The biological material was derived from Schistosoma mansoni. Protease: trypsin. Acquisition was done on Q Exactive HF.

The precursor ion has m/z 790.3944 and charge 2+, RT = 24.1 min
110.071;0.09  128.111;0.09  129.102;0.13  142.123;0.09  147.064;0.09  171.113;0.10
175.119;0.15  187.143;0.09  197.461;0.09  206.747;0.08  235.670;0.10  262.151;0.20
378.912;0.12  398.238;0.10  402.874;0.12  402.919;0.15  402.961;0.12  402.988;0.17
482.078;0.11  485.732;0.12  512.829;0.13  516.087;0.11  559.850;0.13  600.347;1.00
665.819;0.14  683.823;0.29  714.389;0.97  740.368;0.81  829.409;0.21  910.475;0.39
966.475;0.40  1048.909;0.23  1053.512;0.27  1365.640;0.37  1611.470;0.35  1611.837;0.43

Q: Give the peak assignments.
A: 175.12 is y_1, 262.15 is y_2, 600.35 is y_5, 714.39 is y_6, 829.41 is y_7, 966.48 is y_8, 1053.51 is y_9, 1365.64 is y_12, 187.14 is a_2, 110.07 is imm H

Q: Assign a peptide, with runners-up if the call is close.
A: LTPTNSHDNPQISR
P(correct): 0.99

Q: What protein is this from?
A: Secretory carrier-associated membrane protein (G4VH48), residues 12 to 25.